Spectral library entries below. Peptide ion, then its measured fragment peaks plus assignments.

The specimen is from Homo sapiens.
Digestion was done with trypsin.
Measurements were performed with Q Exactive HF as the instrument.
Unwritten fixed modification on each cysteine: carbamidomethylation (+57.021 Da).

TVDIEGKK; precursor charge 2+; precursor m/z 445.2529
173.128 = 999 a2
359.028 = 982
689.383 = 490 y6
143.118 = 408
129.102 = 373 y1-H2O
149.045 = 272
201.123 = 214 b2
719.358 = 205
167.055 = 178
171.112 = 102
186.123 = 100
147.112 = 96 y1
332.230 = 94 y3
461.270 = 85 y4
574.358 = 80 y5
313.115 = 71
225.044 = 71
324.987 = 67
244.095 = 56
316.152 = 55 b3
476.272 = 52
331.125 = 49
223.065 = 49
389.239 = 47
276.157 = 45
315.166 = 43 int EGK
604.329 = 40
110.071 = 37
788.447 = 34 y7
229.120 = 33
138.056 = 32
818.424 = 32
129.114 = 31
415.183 = 27 int DIEG
429.090 = 27
341.068 = 26
157.133 = 25
127.087 = 25
426.197 = 23
204.134 = 23
ID confidence: 0.98

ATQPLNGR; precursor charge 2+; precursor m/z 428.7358
359.028 = 999
556.319 = 795 y5
129.102 = 647
155.081 = 381 b2-H2O
630.380 = 264
149.045 = 225
175.119 = 188 y1
761.380 = 182
232.140 = 173 y2
345.211 = 168
183.149 = 158
145.097 = 149 a2
729.450 = 135
333.689 = 135
147.113 = 120
334.185 = 114
532.281 = 107
283.141 = 103 b3-H2O
432.245 = 102
167.055 = 97
684.379 = 95 y6
459.270 = 94 y4
172.109 = 92
329.160 = 81 y3-NH3
171.113 = 78
591.274 = 75
212.103 = 72
226.118 = 71
531.304 = 71
211.144 = 70
167.092 = 69
358.970 = 63
686.363 = 62
110.071 = 60
347.167 = 57
201.122 = 56
129.067 = 54
386.214 = 54
633.312 = 52
143.118 = 51
ID confidence: 0.99

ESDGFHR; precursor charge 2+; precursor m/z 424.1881
129.102 = 999
175.119 = 557 y1
312.178 = 405 y2
654.299 = 390
110.071 = 382 Imm-H
516.268 = 380 y4
120.081 = 359 Imm-F
718.307 = 311
415.183 = 275 prec-H2O 2+
631.295 = 247 y5
258.637 = 202 y4 2+
147.113 = 197
383.188 = 194
171.076 = 187
546.325 = 144
653.298 = 140
126.055 = 133
293.113 = 129
199.071 = 124 b2-H2O
459.246 = 117 y3
136.076 = 115
189.087 = 113 a2
146.063 = 111
230.151 = 106
391.698 = 105
562.276 = 92
316.150 = 89 y5 2+
174.058 = 85
294.149 = 84
350.170 = 81
156.592 = 77
699.355 = 76
230.126 = 75
361.193 = 75
329.181 = 74
247.143 = 72
359.667 = 72 y6 2+
177.103 = 70
285.134 = 69 int FH
491.236 = 69
ID confidence: 0.99

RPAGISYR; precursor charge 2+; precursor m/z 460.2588
451.746 = 999 prec-NH3 2+
763.410 = 874 y7
175.119 = 529 y1
136.076 = 360 Imm-Y
430.735 = 298
451.254 = 287 prec-H2O 2+
112.087 = 264 Imm-R-NH3
147.112 = 262
155.118 = 256
582.335 = 240 b6
860.459 = 224
244.166 = 224
382.210 = 219 y7 2+
717.402 = 207
666.354 = 194 y6
345.215 = 174
155.082 = 172
738.328 = 138
495.302 = 115 b5
321.154 = 107 y2-NH3
595.317 = 98 y5
127.122 = 93
173.092 = 92
467.307 = 86 a5
554.342 = 83 a6
183.076 = 75
246.181 = 71
314.096 = 67
590.316 = 58
141.101 = 57
110.071 = 56
183.112 = 56
223.106 = 54
425.211 = 53 y3
451.826 = 52
254.163 = 50 b2
120.081 = 49
442.740 = 48
116.070 = 48
206.092 = 46
ID confidence: 0.99

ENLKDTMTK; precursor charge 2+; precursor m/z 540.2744
129.102 = 999 y1-H2O
147.113 = 646 y1
531.268 = 632 prec-H2O 2+
723.370 = 577 y6
248.161 = 528 y2
595.275 = 506 y5
244.093 = 493 b2
836.454 = 298 y7
480.249 = 294 y4
582.287 = 176 b5-H2O
683.336 = 167 b6-H2O
475.752 = 162 y8 2+
199.071 = 141
379.200 = 102 y3
418.731 = 90 y7 2+
216.098 = 87 a2
701.346 = 85 b6
467.242 = 83 y8-NH3 2+
814.373 = 79 b7-H2O
200.139 = 79
242.187 = 74 int LK
600.298 = 67 b5
476.245 = 67
244.128 = 63 int KD
311.171 = 62
449.170 = 58 int DTMT
362.189 = 54 y6 2+
961.463 = 54
450.236 = 54
339.162 = 51 b3-H2O
832.384 = 49 b7
330.111 = 47
738.378 = 47
357.171 = 47
933.452 = 45
157.060 = 39
233.095 = 39 int TM
931.421 = 38
458.217 = 38 b8-H2O 2+
915.426 = 37 b8-H2O
ID confidence: 0.99

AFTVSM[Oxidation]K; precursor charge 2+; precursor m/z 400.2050
120.081 = 999 Imm-F
191.118 = 638 a2
517.298 = 325 y5-CH4SO
129.102 = 264 y1-H2O
381.179 = 249 y3
175.119 = 244
147.113 = 241 y1
581.298 = 236 y5
317.181 = 204 y3-CH4SO
219.113 = 148 b2
272.176 = 136
110.071 = 119
173.129 = 111 int TV-CO
480.253 = 108 y4
686.352 = 104
446.299 = 103
416.253 = 82 y4-CH4SO
246.182 = 81
294.149 = 76 y2
201.124 = 74 int TV
591.278 = 74
157.133 = 71
527.283 = 66
631.350 = 63
364.707 = 56
282.147 = 55 y5-H2O 2+
227.372 = 53
127.087 = 52
181.061 = 52
543.353 = 51
199.071 = 51
235.076 = 50 int SM[Oxidation]
230.152 = 49 y2-CH4SO
685.387 = 48
126.056 = 47
422.168 = 47
355.682 = 47 y6-H2O 2+
136.076 = 45
171.076 = 44
215.140 = 43
ID confidence: 0.99